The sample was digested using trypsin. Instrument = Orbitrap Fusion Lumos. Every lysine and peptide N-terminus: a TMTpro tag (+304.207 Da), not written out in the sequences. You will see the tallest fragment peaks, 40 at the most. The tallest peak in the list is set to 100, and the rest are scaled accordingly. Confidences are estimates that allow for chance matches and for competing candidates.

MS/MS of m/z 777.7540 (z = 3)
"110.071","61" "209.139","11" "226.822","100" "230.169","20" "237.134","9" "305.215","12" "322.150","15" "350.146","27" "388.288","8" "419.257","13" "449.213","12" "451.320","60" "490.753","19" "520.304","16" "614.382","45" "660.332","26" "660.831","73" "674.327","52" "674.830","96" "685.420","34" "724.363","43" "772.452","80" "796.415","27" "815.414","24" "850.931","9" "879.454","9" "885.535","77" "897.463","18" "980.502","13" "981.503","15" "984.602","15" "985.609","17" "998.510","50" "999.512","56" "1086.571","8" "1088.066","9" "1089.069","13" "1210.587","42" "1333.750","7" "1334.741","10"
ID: NTFETTPDHVLSAYK
Confidence in the match: confident, 99%
Molecular formula: C93[13C]14H165N21[15N]4O32 | Intensity explained: 65% | Backbone bonds with an ion: 12 of 14 | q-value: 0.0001 | Measured neutral mass: 2330.240 Da | Order not shown by the fragments: F3-E4, P7-D8
Fragment ions:
imm H	110.07
HV-CO internal	209.14
HV internal	237.13
tag ion	305.22
PDH internal	350.15
b1	419.26
PDHV internal	449.21
y1	451.32
b2	520.30
y2	614.38
b9^2	674.33
y3	685.42
y4	772.45
b4	796.42
b12-NH3^2	815.41
b13-NH3^2	850.93
b5-H2O	879.45
y5	885.54
b5	897.46
b6-H2O	980.50
b6-H2O isotope	981.50
y6	984.60
y6 isotope	985.61
b6	998.51
b6 isotope	999.51
b8	1210.59
y9	1333.75